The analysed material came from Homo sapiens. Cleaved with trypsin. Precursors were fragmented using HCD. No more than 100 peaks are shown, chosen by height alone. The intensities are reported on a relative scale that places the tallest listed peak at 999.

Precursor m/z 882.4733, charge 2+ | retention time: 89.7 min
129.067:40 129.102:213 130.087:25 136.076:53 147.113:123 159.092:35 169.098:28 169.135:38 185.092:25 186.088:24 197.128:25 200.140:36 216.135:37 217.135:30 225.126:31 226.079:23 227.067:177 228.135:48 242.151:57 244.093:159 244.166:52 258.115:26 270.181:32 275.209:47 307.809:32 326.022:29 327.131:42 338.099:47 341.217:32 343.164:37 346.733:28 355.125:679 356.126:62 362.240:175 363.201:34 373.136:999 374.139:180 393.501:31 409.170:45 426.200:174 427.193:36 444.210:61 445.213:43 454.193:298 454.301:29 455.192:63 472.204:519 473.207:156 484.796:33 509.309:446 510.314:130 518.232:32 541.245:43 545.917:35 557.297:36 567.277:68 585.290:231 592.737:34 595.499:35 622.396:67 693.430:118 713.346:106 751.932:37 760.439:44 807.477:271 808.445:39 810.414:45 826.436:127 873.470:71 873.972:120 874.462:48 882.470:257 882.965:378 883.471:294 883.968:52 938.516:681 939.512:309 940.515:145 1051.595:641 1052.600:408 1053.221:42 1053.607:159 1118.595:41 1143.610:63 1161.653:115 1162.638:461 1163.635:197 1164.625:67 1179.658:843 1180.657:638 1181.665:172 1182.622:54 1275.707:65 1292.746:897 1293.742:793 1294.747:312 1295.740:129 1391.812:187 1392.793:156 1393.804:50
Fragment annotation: 147.113 (y1 +K) | 275.209 (y2 +K) | 362.240 (y3 +S) | 509.309 (y4 +F) | 622.396 (y5 +I) | 693.430 (y6 +A) | 807.477 (y7 +N) | 938.516 (y8 +M) | 1051.595 (y9 +L) | 1179.658 (y10 +Q) | 1292.746 (y11 +I) | 1391.812 (y12 +V) | 760.439 (y13^2 +Q) | 373.136 (b3 +EDQ) | 472.204 (b4 +V) | 585.290 (b5 +I) | 713.346 (b6 +Q) | 826.436 (b7 +L) | 129.102 (y1-H2O) | 130.087 (y1-NH3) | 1161.653 (y10-H2O) | 1162.638 (y10-NH3) | 1275.707 (y11-NH3) | 751.932 (y13-NH3^2) | 227.067 (b2-H2O) | 355.125 (b3-H2O) | 454.193 (b4-H2O) | 567.277 (b5-H2O) | 444.210 (a4) | 557.297 (a5) | 873.470 (prec-H2O^2) | 882.470 (prec^2) | 186.088 (internal NA) | 200.140 (internal QV-CO) | 216.135 (internal SK) | 228.135 (internal QV) | 242.151 (internal IQ) | 244.093 (internal DQ) | 341.217 (internal QVI) | 343.164 (internal DQV) | 363.201 (internal FSK) | 454.301 (internal VIQL) | 356.126 (b3-H2O isotope) | 374.139 (b3 isotope) | 473.207 (b4 isotope) | 510.314 (y4 isotope) | 873.972 (prec-H2O^2 isotope) | 882.965 (prec^2 isotope) | 883.471 (prec^2 2nd isotope) | 883.968 (prec^2 3rd isotope) | 939.512 (y8 isotope) | 940.515 (y8 2nd isotope) | 1052.600 (y9 isotope) | 1053.607 (y9 2nd isotope) | 1163.635 (y10-NH3 isotope) | 1180.657 (y10 isotope) | 1181.665 (y10 2nd isotope) | 1293.742 (y11 isotope) | 1294.747 (y11 2nd isotope) | 1295.740 (y11 3rd isotope)
Best match: EDQVIQLMNAIFSKK, 0.99
Elemental formula: C78H130N20O24S; Theoretical neutral mass: 1762.9288 Da; Backbone bonds with an ion: 13 of 14; Precursor neutral mass: 1762.932 Da; Order not fixed by the main ion series: E1-D2